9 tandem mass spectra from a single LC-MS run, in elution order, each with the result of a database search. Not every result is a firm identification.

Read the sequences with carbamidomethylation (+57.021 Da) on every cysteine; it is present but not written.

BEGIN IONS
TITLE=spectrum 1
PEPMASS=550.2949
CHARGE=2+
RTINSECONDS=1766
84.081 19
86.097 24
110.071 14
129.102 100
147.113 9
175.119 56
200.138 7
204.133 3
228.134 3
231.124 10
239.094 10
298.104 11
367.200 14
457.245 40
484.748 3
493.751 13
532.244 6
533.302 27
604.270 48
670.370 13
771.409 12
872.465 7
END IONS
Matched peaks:
ion	m/z
y1	175.119
y5	533.302
immonium L/I	86.097
immonium H	110.071
y6	670.370
y9^2	493.751
y7	771.409
a2	200.138
y8	872.465
b2	228.134
y9-H2O^2	484.748
Call: LNTTHSTVAR (good)
PTMs: none

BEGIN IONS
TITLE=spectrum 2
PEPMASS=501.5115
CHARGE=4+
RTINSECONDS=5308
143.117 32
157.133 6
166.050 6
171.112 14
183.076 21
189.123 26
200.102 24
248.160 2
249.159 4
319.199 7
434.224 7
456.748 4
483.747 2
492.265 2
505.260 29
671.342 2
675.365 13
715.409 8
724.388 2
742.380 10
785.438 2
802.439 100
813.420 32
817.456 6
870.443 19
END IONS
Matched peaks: no ion series assigned
Call: unidentified

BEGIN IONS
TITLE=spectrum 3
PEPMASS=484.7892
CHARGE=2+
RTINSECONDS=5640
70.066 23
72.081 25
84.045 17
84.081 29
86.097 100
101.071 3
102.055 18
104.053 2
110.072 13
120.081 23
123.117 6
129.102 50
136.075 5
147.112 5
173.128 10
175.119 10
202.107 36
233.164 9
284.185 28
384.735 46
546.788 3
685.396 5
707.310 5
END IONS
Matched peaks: no ion series assigned
Call: none found

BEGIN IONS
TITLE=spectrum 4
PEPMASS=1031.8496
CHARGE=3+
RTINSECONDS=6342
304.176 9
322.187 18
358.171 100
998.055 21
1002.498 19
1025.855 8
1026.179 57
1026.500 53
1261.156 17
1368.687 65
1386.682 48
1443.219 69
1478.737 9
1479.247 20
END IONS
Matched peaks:
ion	m/z
y4	358.171
y28^2	1443.219
b26^2	1368.687
parent-NH3^3	1026.179
y27^2	1386.682
b19^2	998.055
y29^2 iso1	1479.247
b3	322.187
b3-H2O	304.176
y29^2	1478.737
Call: HAISTVVPARPVRLPSPTDSEHGDSEPGNA (tentative)

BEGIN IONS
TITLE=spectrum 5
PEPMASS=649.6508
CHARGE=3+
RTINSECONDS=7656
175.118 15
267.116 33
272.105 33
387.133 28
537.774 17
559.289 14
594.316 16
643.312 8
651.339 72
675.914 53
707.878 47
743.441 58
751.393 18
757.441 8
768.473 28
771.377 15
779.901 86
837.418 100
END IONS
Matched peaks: no ion series assigned
Call: none found

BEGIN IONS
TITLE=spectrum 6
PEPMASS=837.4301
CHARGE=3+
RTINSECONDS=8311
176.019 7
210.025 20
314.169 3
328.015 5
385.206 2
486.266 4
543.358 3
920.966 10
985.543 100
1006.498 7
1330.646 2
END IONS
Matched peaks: no ion series assigned
Call: unidentified

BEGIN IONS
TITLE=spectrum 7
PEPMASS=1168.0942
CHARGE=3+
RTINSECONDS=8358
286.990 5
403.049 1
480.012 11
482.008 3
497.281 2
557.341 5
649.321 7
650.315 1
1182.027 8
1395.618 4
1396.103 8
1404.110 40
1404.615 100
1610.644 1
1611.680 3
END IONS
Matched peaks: no ion series assigned
Call: unassigned

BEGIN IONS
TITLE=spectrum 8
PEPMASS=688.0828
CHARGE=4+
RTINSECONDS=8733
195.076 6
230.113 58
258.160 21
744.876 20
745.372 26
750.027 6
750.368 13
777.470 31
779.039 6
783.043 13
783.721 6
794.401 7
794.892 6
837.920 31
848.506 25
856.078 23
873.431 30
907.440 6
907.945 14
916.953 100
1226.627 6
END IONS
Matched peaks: no ion series assigned
Call: no reliable match

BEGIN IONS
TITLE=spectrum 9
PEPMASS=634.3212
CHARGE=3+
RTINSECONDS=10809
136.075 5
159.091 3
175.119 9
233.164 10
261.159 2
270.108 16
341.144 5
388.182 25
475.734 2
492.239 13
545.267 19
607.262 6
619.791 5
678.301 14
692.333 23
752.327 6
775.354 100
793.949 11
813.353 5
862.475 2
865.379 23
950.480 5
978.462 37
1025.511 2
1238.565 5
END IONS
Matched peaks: no ion series assigned
Call: not identified
Some peaks fit a peptide that may have been co-isolated: AAQIDHDNLFPADMWR (3+), giving y1 175.119, y3 492.239, y4 607.262, y5 678.301, y6 775.354, b8 865.379, b9 978.462

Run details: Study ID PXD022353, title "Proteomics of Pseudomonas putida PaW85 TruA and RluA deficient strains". Origin (species): Pseudomonas putida KT2440. Conditions of this sample: strain: PaW85 (KT2440 isogenic); material: whole cells; genotype: truA deletion; medium: M9 glucose + casamino acids; time: mid-log phase. Proteolytic enzyme: trypsin. Mass spectrometer used: LTQ Orbitrap XL.